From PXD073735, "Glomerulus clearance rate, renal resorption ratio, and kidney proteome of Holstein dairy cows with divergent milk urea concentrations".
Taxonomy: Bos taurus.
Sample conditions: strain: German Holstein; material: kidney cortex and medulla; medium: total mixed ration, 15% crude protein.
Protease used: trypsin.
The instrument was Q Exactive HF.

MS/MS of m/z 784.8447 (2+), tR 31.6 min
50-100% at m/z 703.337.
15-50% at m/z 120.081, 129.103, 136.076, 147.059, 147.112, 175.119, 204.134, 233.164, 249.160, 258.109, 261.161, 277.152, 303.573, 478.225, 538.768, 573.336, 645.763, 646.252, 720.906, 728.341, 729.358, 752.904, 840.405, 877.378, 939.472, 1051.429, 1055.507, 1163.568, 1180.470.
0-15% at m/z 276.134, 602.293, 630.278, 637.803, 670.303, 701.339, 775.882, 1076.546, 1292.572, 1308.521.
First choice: LFQEC[Propionamide]C[Propionamide]PQSTDR
Chance of being right: 0.99
Modifications: propionamide on C5 and propionamide on C6
Elemental formula: C64H101N19O23S2
Monoisotopic mass: 1567.6759 Da
Precursor error: -0.7 ppm
Matched intensity: 46%
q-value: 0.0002
Protein: Heterogeneous nuclear ribonucleoprotein K (HNRNPK, Q3T0D0)
Position in protein: 180-191
Protein's organism: Bos taurus
Peak annotations:
imm. F: 120.081
y1: 175.119
a2: 233.164
internal-QE: 258.109
b2: 261.161
internal-FQ: 276.134
y4: 478.225
y10-18^2+: 645.763
y10-17^2+: 646.252
y6: 703.337
y7: 877.378
y8: 1051.429
y9: 1180.470
y10: 1308.521
Likely also present: IYESHVGISSYEGK (2+, m/z 784.88): y1 147.112, y2 204.134, b2 277.152, y6 670.303, b6 729.358, y8 840.405, y9 939.472, y11 1163.568